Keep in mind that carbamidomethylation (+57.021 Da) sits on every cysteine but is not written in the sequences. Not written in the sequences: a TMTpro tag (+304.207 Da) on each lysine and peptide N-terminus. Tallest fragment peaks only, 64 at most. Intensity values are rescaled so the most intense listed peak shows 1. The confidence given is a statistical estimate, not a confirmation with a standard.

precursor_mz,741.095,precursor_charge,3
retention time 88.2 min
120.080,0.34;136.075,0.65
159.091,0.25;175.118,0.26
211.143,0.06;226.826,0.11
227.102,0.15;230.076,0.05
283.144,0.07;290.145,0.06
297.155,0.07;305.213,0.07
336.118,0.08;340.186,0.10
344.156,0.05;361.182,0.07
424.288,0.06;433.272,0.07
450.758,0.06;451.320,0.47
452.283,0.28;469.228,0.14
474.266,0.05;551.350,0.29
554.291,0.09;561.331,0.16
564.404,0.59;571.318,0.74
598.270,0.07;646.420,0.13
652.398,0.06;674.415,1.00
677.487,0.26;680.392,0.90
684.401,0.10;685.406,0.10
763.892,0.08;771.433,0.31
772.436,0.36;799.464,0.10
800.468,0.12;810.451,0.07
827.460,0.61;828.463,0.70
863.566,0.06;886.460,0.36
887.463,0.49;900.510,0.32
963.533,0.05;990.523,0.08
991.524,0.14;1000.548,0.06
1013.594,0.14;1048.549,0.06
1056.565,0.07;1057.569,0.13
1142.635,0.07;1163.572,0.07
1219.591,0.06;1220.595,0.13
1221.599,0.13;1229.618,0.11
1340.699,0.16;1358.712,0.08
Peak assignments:
451.320: y1 +K
564.404: y2 +L
677.487: y3 +L
863.566: y4 +W
433.272: b1 +Q
561.331: b3 +AG
674.415: b4 +L
900.510: b6 +PE
1013.594: b7 +L
1142.635: b8 +E
1358.712: b10 +ES
1340.699: b10-18
646.420: a4
340.186: internal LPE
469.228: internal PELE
598.270: internal PELEE
159.091: immonium W
305.213: whole tag
Candidate peptides: {"QAGLPELEESWLLK": "75%", "QAGLPEIEESWLLK": "20%"}
I/L variants: identical fragment masses.
Precursor neutral mass: 2220.263 Da
Likely also present: FVEFYGDGLDSLPLADR (3+, m/z 740.05): y1 175.118, y2 290.145, y3 361.182, y4 474.266, b2 551.350, y5 571.318, b3 680.392, y6 684.401, y7 771.433, b4 827.460, y8 886.460, b5 990.523, y10 1056.565, b8 1219.591

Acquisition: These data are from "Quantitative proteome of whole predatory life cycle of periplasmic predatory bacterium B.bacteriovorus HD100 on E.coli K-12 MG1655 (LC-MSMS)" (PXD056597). The sample material stems from Bdellovibrio bacteriovorus HD100. Sample conditions: strain: HD100 and K-12 MG1655; material: cell pellet; genotype: wild type; medium: Ca/HEPES buffer. Protein digestion was performed with trypsin. Acquisition was done on Orbitrap Fusion Lumos.